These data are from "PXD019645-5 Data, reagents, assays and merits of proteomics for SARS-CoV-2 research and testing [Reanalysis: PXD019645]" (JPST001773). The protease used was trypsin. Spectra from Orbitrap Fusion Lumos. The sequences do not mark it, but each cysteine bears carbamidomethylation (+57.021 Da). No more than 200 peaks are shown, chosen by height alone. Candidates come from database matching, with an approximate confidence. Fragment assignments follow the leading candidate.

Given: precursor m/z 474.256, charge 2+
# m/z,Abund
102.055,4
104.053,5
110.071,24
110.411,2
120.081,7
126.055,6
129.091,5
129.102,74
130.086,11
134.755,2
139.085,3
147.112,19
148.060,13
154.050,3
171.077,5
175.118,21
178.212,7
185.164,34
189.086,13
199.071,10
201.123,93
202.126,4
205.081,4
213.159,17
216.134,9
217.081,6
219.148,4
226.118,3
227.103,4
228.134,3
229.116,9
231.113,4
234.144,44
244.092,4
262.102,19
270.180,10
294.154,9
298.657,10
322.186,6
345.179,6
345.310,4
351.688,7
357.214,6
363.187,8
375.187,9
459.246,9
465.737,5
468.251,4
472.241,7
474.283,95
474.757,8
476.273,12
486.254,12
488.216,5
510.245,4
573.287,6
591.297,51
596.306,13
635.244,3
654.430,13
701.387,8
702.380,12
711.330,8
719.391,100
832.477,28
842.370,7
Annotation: 147.112 y1 +K, 234.144 y2 +S, 363.187 y3 +E, 476.273 y4 +L, 591.297 y5 +D, 719.391 y6 +K, 832.477 y7 +I, 229.116 b2 +DI, 357.214 b3 +K, 472.241 b4 +D, 129.102 y1-H2O, 130.086 y1-NH3, 216.134 y2-H2O, 345.179 y3-H2O, 459.246 y4-NH3, 573.287 y5-H2O, 701.387 y6-H2O, 351.688 y6-NH3 2+, 201.123 a2, 465.737 parent-NH3 2+, 189.086 internal ES-CO, 199.071 internal ES-H2O, 217.081 internal ES, 486.254 internal KDLE, 102.055 imm(E), 202.126 a2 isotope
Ranked matches: {"DIKDLESK": "almost certain"}
Mods: none
Monoisotopic mass: 946.4971 Da
Cleavages seen: 7 of 7
Neutral mass: 946.497 Da